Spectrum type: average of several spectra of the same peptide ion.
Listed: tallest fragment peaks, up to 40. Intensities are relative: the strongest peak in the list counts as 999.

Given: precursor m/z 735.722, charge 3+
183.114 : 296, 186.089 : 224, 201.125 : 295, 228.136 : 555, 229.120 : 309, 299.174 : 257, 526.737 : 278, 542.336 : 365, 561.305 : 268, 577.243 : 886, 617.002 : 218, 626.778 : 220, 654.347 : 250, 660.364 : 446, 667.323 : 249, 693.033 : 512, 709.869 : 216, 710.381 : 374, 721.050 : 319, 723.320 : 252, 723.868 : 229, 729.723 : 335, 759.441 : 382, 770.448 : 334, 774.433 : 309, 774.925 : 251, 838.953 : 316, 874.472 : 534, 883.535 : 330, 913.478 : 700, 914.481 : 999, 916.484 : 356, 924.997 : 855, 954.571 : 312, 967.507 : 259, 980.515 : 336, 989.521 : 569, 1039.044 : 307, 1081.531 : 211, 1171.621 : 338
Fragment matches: 561.305 (y6); 660.364 (y7 +V); 759.441 (y8 +V); 710.381 (y14 2+); 774.433 (y15 2+ +K); 838.953 (y16 2+ +E); 874.472 (y17 2+ +A); 924.997 (y18 2+ +T); 989.521 (y19 2+ +E); 1039.044 (y20 2+ +V); 693.033 (y20 3+); 228.136 (b3 +GAV); 526.737 (b10 2+); 667.323 (b13 2+ +APL); 723.868 (b14 2+ +I); 916.484 (y18-NH3 2+); 980.515 (y19-H2O 2+); 729.723 (p-H2O 3+); 186.089 (int. QG); 201.125 (int. VE-CO); 229.120 (int. VE); 774.925 (y15 2+ isotope)
Match: GAVETAEKLDAPLIVVATQGGK + a potassium ion in place of a proton (+37.956 Da) (site open) [firm]
Protein: Pyruvate kinase I (pykF, P0AD61); Residues: 361-382

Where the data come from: The sample was obtained from Escherichia coli. Ion dissociation was performed by HCD.